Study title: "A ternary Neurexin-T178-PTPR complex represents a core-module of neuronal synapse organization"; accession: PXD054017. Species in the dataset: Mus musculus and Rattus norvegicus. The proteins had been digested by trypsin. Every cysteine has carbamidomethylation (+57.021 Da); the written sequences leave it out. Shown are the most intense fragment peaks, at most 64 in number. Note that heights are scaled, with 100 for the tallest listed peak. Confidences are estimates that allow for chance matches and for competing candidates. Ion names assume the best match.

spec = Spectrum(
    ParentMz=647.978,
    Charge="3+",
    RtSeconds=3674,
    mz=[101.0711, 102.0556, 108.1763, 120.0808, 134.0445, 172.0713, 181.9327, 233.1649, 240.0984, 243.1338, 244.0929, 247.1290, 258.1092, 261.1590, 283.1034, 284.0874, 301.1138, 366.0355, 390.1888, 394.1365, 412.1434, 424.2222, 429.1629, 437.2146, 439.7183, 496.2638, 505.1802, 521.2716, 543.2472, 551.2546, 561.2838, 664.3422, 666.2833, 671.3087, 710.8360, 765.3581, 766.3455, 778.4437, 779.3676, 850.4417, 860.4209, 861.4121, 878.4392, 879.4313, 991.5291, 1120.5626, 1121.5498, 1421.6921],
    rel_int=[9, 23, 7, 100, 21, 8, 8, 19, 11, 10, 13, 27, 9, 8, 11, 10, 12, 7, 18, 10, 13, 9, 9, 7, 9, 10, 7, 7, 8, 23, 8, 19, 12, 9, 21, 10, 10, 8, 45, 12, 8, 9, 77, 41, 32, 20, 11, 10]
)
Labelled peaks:
437.2146,b4
551.2546,b5
664.3422,b6
779.3676,b7
390.1888,b7^2+
878.4392,b8
439.7183,b8^2+
860.4209,b8-18
861.4121,b8-17
850.4417,a8
244.0929,internal EGG
101.0711,imm(Q)
102.0556,imm(E)
120.0808,imm(F)
Leading candidate: LGEHNIDVVEGGEQFIDA
Posterior probability: 0.70